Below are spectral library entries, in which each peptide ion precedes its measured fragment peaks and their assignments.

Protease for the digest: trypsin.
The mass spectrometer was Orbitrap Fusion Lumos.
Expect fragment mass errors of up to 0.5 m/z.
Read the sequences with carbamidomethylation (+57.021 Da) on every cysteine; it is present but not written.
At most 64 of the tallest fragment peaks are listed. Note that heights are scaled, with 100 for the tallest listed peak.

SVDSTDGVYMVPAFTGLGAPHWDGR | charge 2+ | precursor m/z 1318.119
232.28 1.8
460.31 1.1
533.32 1.8 <y(4)>
557.31 1.5
569.32 1.0
575.35 2.6
587.40 1.7
605.41 1.6
626.39 2.1
644.36 4.4 <b(7)-H2O>
662.39 2.1 <b(7)>
697.43 1.3
707.45 1.3
715.49 2.4
725.45 2.1
733.45 2.0
738.42 1.5
741.65 2.0 <y(14)++>
743.44 4.3 <b(8)-H2O>
750.40 1.5
761.41 3.0 <b(8)>
767.47 10.4 <y(6)>
799.51 1.0
838.48 2.2 <y(7)>
869.44 1.3
878.50 1.2
888.51 1.5
895.53 5.6 <y(8)>
906.49 2.8 <b(9)-H2O>
924.50 2.9 <b(9)>
949.58 1.2
1008.61 1.8 <y(9)>
1019.52 1.1
1037.52 2.3 <b(10)-H2O>
1055.57 2.3 <b(10)>
1065.59 5.1 <y(10)>
1136.65 1.4
1154.64 1.5 <b(11)>
1166.65 6.3 <y(11)>
1250.74 5.2
1290.69 1.2
1308.94 1.1
1313.74 5.3 <y(12)>
1325.80 1.2
1349.78 1.0
1384.79 3.4 <y(13)>
1421.77 1.3
1437.81 1.2
1463.86 1.7
1464.81 5.4 <y(14)-NH3>
1481.82 100.0 <y(14)>
1562.89 1.0 <y(15)-H2O>
1580.89 17.2 <y(15)>
1643.88 1.4
1711.89 13.4 <y(16)>
1800.88 1.3
1856.94 1.2
1874.97 21.0 <y(17)>
1974.04 1.5
Reliability: 99%

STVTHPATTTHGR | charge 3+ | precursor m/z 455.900
161.13 6.4 <a(2)>
173.04 4.4
189.16 8.1 <b(2)>
201.20 3.5
239.17 11.6
270.21 5.5 <b(3)-H2O>
294.16 4.2
320.22 6.5
326.66 4.3
338.25 7.7
360.43 5.9
361.69 4.3
369.22 10.9 <y(3)>
372.60 4.3
377.48 3.9
379.85 5.8
387.06 5.3
396.62 3.2
403.06 4.1
403.79 5.5
407.09 6.4
408.23 3.8
411.51 9.9
412.28 4.0
415.33 5.9
418.68 3.7
420.91 25.9 <y(8)++>
421.72 6.0
426.63 7.8
427.35 3.2
429.14 5.8
430.21 5.5
433.96 6.4
435.37 18.8
438.10 10.4
439.34 5.1
443.18 4.9
444.13 7.5
446.46 3.6
447.60 5.4
449.93 14.6 <precursor-H2O+++>
464.50 4.0
470.25 12.4 <y(4)>
473.75 7.6
480.34 20.5 <y(9)-H2O++>
489.35 17.3 <y(9)++>
492.01 3.9
506.61 3.3
508.38 3.5
515.50 3.9
530.78 5.3
539.90 17.3 <y(10)++>
566.02 9.8
571.24 6.6 <y(5)>
580.41 5.1
589.49 29.5 <y(11)++>
637.28 4.3
639.89 15.2 <y(12)++>
672.36 16.6 <y(6)>
743.41 12.4 <y(7)>
823.45 4.4 <y(8)-NH3>
840.47 100.0 <y(8)>
977.67 3.4
1057.59 3.8
Reliability: 99%

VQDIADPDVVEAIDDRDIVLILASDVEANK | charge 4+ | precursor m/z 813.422
228.23 10.6 <b(2)>
332.23 8.0 <y(3)>
343.22 17.7 <b(3)>
428.32 8.6 <a(4)>
456.35 9.9 <b(4)>
461.31 9.3 <y(4)>
527.38 11.1 <b(5)>
543.36 7.7 <y(5)-NH3>
560.34 11.3 <y(5)>
615.38 7.8
642.41 22.2 <b(6)>
675.39 16.0 <y(6)>
714.46 7.5
719.69 7.3
726.47 8.4
762.45 61.2 <y(7)>
787.50 7.4
827.46 9.8
833.49 100.0 <y(8)>
854.46 13.3 <b(8)>
869.16 9.8
884.73 10.0
898.60 9.5
925.76 13.5
928.54 9.9 <y(9)-H2O>
934.24 37.8 <b(17)++>
940.58 11.0
946.59 71.6 <y(9)>
953.52 19.6 <b(9)>
970.48 12.5 <y(27)+++>
976.75 8.9
981.78 15.9 <b(18)-H2O++>
983.75 10.8
990.79 43.8 <b(18)++>
999.77 12.1
1027.52 14.3
1031.32 10.4 <b(19)-H2O++>
1035.73 12.5 <y(19)++>
1040.27 55.7 <b(19)++>
1052.62 9.3 <b(10)>
1059.63 26.8 <y(10)>
1071.66 7.9
1087.76 8.6 <b(20)-H2O++>
1096.81 29.5 <b(20)++>
1100.33 17.7 <y(20)++>
1126.63 10.6
1140.70 11.1 <y(21)-H2O++>
1149.40 9.6
1153.46 7.4 <b(21)++>
1172.74 9.7 <y(11)>
1225.69 9.8
1239.74 8.0
1253.69 8.2 <y(12)-H2O>
1305.44 12.2 <y(24)++>
1338.72 18.1
1356.70 8.4
1437.79 24.9
1453.81 9.0
1524.80 10.2
1550.82 25.9
1552.77 10.4 <b(29)++>
1623.84 12.1
1664.91 12.5
1736.93 11.8
Reliability: 99%

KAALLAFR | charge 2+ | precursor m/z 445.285
155.06 3.9
175.13 4.9 <y(1)>
182.19 2.0
183.18 3.6 <b(2)-NH3>
187.18 1.8
200.16 3.4 <b(2)>
225.06 2.1
229.33 2.2
243.18 4.2 <a(3)>
253.22 2.2 <b(3)-H2O>
254.19 3.2 <b(3)-NH3>
266.97 2.0
269.51 1.8
271.14 7.3 <b(3)>
299.77 1.7
305.20 2.5 <y(2)-NH3>
322.18 3.1 <y(2)>
324.87 2.3
339.07 2.5
341.04 24.2
342.19 2.1
356.33 2.5 <a(4)>
358.26 3.1
359.00 33.1
361.40 2.6
363.36 2.1
367.23 1.9
369.33 2.9
376.50 1.9
384.32 3.9 <b(4)>
388.50 2.1
393.30 8.7 <y(3)>
394.19 1.7 <y(3) iso1>
414.75 2.9
427.47 4.7
428.93 8.4
430.08 4.0
436.80 20.3
440.34 2.1
458.26 18.1
489.48 2.8
497.33 2.0 <b(5)>
500.18 1.7
502.46 1.9
506.33 21.9 <y(4)>
547.95 1.6
561.31 4.4
568.46 1.7
573.34 3.1
574.41 1.8
589.44 2.8
597.58 1.9
602.17 2.5
619.42 21.3 <y(5)>
645.36 2.2
662.43 5.7
664.53 1.6
674.50 4.2
686.40 2.6
690.48 82.5 <y(6)>
702.52 2.1
745.54 2.1
761.50 100.0 <y(7)>
771.50 7.2
Reliability: 99%

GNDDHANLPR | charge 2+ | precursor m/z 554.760
171.19 8.4
175.10 7.5 <y(1)>
255.23 7.0 <y(2)-NH3>
272.16 18.4 <y(2)>
354.31 37.3 <y(6)++>
372.16 6.6
385.20 12.9 <y(3) or b(4)-NH3>
411.99 27.0 <y(7)++>
423.02 15.6
440.48 7.6
442.32 6.5
451.26 6.9
461.22 8.1
465.04 5.8
469.43 25.2 <y(8)++>
476.73 6.2
478.90 5.3
482.04 6.0
484.43 5.3
489.94 8.6
493.17 9.7
494.23 7.0
496.45 6.3
499.34 26.1 <y(4)>
502.16 6.2
504.70 10.8
509.35 11.4
511.20 16.4 <a(5)>
514.57 7.5
516.51 14.8
519.56 10.2
520.44 5.7
522.45 10.2
523.50 6.4
526.47 18.6 <y(9)++>
528.63 15.4
531.96 21.9
533.14 6.5
536.45 11.0
537.39 35.4
539.35 14.6 <b(5)>
540.54 7.3
543.28 5.9
545.65 37.0 <precursor-H2O++>
546.45 100.0
570.36 55.0 <y(5)>
581.10 6.4
593.50 6.5
600.22 6.0
610.29 13.5 <b(6)>
620.23 7.5
655.30 7.2
663.39 5.9
690.00 5.8
707.42 30.7 <y(6)>
724.31 18.1 <b(7)>
730.74 8.1
737.65 9.2
744.55 8.9
820.46 5.9 <b(8)-NH3>
822.51 17.8 <y(7)>
837.39 23.4 <b(8)>
880.65 5.6
937.53 20.4 <y(8)>
Reliability: 99%